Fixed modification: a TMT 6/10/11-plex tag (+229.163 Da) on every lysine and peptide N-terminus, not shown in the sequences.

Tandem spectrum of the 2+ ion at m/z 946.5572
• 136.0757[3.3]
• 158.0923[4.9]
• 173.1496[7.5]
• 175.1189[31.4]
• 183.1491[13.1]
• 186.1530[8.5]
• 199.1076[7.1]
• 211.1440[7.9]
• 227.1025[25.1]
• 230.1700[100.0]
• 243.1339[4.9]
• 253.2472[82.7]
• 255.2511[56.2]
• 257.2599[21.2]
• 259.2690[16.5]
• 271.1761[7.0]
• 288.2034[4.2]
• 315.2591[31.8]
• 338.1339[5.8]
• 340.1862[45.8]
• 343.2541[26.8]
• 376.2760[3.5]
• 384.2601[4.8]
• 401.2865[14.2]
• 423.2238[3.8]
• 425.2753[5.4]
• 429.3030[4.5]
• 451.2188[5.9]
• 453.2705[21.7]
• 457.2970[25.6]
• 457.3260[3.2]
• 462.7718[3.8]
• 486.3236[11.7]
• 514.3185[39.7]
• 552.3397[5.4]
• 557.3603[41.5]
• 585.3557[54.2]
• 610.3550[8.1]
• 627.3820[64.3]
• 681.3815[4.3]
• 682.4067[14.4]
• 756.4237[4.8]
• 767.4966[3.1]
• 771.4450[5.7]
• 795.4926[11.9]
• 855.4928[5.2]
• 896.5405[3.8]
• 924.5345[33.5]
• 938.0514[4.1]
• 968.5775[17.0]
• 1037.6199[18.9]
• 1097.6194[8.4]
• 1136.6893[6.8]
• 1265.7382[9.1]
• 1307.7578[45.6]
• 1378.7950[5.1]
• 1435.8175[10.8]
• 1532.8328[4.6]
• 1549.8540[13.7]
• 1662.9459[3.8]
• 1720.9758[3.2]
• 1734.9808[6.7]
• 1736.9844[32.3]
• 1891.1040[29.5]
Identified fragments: 175.12 (y_1+), 288.20 (y_2+), 401.29 (y_3+), 627.38 (y_5+), 756.42 (y_6+), 855.49 (y_7+), 968.58 (y_8+), 1097.62 (y_9+), 1307.76 (y_11+), 1378.80 (y_12+), 1435.82 (y_13+), 1549.85 (y_14+), 343.25 (b_1+), 457.30 (b_2+), 514.32 (b_3+), 585.36 (b_4+), 682.41 (b_5+), 795.49 (b_6+), 924.53 (b_7+), 1037.62 (b_8+), 1136.69 (b_9+), 1265.74 (b_10+), 158.09 (y_1-NH3+), 271.18 (y_2-NH3+), 384.26 (y_3-NH3+), 610.36 (y_5-NH3+), 681.38 (y_12-NH3++), 1532.83 (y_14-NH3+), 315.26 (a_1+), 429.30 (a_2+), 486.32 (a_3+), 557.36 (a_4+), 767.50 (a_6+), 896.54 (a_7+), 938.05 (p-NH3++), 183.15 (internal PI-CO), 199.11 (internal EP-CO), 211.14 (internal PI), 227.10 (internal EP), 243.13 (internal IE), 340.19 (internal PIE), 453.27 (internal PIEL), 552.34 (internal PIELV), 230.17 (whole tag)
First choice: INGAPIELVEPEILR [0.99]
PTMs: only the fixed ones; Precursor error: +0.9 ppm; Bonds covered: 13 of 14; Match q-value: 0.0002; Source protein: 40S ribosomal protein S16 (KIW84_010238, A0A9D4YMT2); Location: 48-62; Protein's organism: Pisum sativum; Precursor neutral mass: 1891.100 Da; Order not shown by the fragments: P11-E12

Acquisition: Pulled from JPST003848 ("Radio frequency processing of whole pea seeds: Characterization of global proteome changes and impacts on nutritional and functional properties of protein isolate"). Species: Lathyrus oleraceus subsp. oleraceus. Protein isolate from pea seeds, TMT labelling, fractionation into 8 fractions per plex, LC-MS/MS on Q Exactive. The proteins had been digested by trypsin. Data acquired on Q Exactive.